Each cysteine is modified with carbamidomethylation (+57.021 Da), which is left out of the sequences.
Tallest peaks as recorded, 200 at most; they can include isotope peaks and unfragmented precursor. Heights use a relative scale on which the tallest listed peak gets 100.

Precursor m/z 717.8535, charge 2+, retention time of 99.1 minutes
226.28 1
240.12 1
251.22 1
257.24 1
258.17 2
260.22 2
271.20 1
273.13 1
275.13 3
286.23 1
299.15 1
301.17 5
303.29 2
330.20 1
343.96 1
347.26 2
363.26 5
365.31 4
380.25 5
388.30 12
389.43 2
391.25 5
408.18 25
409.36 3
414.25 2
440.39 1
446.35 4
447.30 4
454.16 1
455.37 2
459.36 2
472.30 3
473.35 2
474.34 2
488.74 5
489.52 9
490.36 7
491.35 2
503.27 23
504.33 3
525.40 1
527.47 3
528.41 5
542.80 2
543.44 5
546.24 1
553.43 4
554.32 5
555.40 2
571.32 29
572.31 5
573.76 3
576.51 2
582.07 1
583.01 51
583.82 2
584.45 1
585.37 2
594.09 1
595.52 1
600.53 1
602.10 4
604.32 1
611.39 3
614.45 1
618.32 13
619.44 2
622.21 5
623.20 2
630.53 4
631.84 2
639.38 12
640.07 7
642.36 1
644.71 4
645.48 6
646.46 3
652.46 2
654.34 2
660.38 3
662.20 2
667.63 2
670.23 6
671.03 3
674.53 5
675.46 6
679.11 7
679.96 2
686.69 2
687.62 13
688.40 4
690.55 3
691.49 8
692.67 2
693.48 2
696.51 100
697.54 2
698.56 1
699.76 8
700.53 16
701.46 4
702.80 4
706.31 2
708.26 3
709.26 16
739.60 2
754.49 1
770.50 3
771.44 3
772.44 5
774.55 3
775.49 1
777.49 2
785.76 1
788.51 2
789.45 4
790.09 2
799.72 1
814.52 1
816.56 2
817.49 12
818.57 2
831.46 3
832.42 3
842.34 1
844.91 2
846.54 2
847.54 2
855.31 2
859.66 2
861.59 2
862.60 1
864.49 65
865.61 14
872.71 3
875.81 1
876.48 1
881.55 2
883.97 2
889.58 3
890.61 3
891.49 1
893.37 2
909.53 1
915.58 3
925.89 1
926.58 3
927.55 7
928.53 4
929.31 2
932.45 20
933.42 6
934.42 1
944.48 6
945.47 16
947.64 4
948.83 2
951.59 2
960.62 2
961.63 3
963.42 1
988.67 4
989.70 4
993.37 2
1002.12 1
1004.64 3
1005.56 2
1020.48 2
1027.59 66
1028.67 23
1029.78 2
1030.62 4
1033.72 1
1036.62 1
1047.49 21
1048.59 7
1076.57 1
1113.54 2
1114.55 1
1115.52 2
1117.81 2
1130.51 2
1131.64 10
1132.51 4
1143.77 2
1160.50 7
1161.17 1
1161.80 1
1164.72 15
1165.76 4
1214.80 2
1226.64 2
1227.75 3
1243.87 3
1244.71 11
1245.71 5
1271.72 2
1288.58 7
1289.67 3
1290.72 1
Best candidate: [+43.0058]-NLHYFVDDLQK, strong
Calculated monoisotopic mass: 1433.6939 Da
Mass error: -1.0 ppm
Intensity explained: 44%
Cleavages seen: 9 of 10
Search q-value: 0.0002
Protein's organism: Bacillus subtilis
Residues whose order the peaks leave open: F5-V6
Peak assignments: y2 = 275.13, y3 = 388.30, y4 = 503.27, y5 = 618.32, y7 = 864.49, y8 = 1027.59, y9 = 1164.72, y9²⁺ = 583.01, y10²⁺ = 639.38, b3 = 408.18, b4 = 571.32, b6 = 817.49, b7 = 932.45, b8 = 1047.49, b9 = 1160.50, b10 = 1288.58, y2-NH3 = 258.17, b3-NH3 = 391.25, b4-NH3 = 554.32, a3 = 380.25, y3+i = 389.43, b3+i = 409.36, y4+i = 504.33, b4-NH3+i = 555.40, b4+i = 572.31, y5+i = 619.44, b6+i = 818.57, y7+i = 865.61, b7+i = 933.42, y8+i = 1028.67, b8+i = 1048.59, y9+i = 1165.76, b10+i = 1289.67

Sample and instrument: The biological source of the sample is Bacillus subtilis subsp. subtilis str. 168. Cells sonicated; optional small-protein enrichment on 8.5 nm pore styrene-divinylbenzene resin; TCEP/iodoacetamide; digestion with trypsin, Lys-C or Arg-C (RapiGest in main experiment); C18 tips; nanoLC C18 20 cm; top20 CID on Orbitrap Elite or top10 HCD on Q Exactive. Conditions of this sample: strain: 168 trp+; material: cells; extract: Lys-C digest; method: LTQ Orbitrap Elite, CID. Proteins were cut into peptides with trypsin. Fragmentation type: CID. Fragment masses are of low resolution, good to about 0.5 m/z.